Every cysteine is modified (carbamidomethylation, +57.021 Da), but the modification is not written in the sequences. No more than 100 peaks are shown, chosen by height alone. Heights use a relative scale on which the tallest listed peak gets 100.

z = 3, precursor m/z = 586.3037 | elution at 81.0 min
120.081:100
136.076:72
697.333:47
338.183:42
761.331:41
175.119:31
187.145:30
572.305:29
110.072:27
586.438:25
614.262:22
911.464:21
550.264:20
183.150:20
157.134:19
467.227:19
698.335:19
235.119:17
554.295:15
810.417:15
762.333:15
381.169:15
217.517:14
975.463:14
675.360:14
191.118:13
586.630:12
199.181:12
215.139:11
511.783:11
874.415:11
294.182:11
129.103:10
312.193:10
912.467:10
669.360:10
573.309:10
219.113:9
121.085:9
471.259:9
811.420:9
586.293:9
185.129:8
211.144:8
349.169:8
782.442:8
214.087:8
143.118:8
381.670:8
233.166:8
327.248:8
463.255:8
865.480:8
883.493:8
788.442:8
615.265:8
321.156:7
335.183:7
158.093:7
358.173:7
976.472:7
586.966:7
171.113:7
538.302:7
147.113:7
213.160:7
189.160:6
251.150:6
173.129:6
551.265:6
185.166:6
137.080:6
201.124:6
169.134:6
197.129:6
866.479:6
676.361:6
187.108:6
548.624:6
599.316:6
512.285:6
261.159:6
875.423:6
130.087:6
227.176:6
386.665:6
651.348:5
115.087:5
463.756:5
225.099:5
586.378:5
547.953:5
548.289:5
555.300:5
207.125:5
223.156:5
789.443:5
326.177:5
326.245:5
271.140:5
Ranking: {"DK[+114.0429]LTPITIFM[+15.9949]EYR": "confident"}
Elemental formula: C79H125N19O24S | Precursor mass error: +1.5 ppm | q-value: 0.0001 | Protein match: Integrin alpha-V (ITGAV, P06756) | Location: 580-592 | Protein's organism: Homo sapiens
Peak assignments:
ion	m/z
imm(F)	120.081
imm(F) iso1	121.085
imm(Y)	136.076
imm(Y) iso1	137.080
y1-NH3+	158.093
y1+	175.119
PI-CO internal	183.150
LT-CO internal	187.145
LT-H2O internal	197.129
PI internal	211.144
LT internal	215.139
IF-CO internal	233.166
IF internal	261.159
LTP-H2O internal	294.182
LTP internal	312.193
y2-NH3+	321.156
b5-H2O++	326.177
b5++	335.183
y2+	338.183
y5-CH4SO++	349.169
b2+	358.173
y5++	381.169
y5++ iso1	381.670
y3+	467.227
b3+	471.259
y4-CH4SO+	550.264
y4-CH4SO+ iso1	551.265
b4-H2O+	554.295
b4-H2O+ iso1	555.300
b4+	572.305
b4+ iso1	573.309
y4+	614.262
y4+ iso1	615.265
b5-H2O+	651.348
b5+	669.360
y5-CH4SO+	697.333
y5-CH4SO+ iso1	698.335
y5+	761.331
y5+ iso1	762.333
b6+	782.442
y6-CH4SO+	810.417
y6-CH4SO+ iso1	811.420
b7-H2O+	865.480
b7-H2O+ iso1	866.479
y6+	874.415
y6+ iso1	875.423
b7+	883.493
y7-CH4SO+	911.464
y7-CH4SO+ iso1	912.467
y7+	975.463
y7+ iso1	976.472

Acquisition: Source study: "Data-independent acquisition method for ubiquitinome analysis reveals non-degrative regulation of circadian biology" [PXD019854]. Material from Homo sapiens was analysed. The study develops a data-independent acquisition workflow for antibody-enriched diGly (ubiquitin remnant) peptides and applies it to TNF signaling and the circadian ubiquitinome in human cell lines. Conditions of this sample: strain: U2OS; material: cells; treatment: MG132 (proteasome inhibitor); dose: 10 µM; time: 4 h; medium: DMEM with 10% fetal bovine serum; extract: diGly (K-ε-GG) antibody enrichment; fraction: pool P1. Protease for the digest: trypsin. Run on Q Exactive, fragmented with HCD.